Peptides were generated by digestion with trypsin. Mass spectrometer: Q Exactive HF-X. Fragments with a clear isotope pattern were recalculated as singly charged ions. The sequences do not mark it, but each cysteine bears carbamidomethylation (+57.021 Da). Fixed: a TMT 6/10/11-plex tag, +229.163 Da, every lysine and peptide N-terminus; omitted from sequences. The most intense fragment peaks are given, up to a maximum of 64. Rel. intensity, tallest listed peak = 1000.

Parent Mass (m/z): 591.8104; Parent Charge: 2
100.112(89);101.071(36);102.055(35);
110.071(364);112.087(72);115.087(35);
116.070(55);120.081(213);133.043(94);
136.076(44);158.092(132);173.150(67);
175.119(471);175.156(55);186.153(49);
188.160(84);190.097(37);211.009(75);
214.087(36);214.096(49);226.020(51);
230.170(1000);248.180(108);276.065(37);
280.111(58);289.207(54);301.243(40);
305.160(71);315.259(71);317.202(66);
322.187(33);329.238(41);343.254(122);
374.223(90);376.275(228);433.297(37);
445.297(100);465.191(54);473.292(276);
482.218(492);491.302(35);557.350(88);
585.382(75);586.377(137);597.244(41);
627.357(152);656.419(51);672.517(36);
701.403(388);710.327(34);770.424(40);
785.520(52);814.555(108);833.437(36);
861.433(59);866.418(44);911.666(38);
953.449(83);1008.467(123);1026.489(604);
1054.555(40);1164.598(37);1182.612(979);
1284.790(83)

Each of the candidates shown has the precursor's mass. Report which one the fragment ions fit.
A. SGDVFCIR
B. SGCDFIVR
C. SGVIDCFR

C fits best.

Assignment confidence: very high
Ions assigned: 112.087 imm R-NH3 | 120.081 imm F | 133.043 imm C(cam) | 158.092 y1-NH3 | 175.119 y1 | 230.170 tag ion | 289.207 a1 | 305.160 y2-NH3 | 317.202 b1 | 322.187 y2 | 374.223 b2 | 445.297 a3 | 465.191 y3-NH3 | 473.292 b3 | 482.218 y3 | 586.377 b4 | 597.244 y4 | 701.403 b5 | 710.327 y5 | 833.437 a6 | 861.433 b6 | 866.418 y7 | 1182.612 p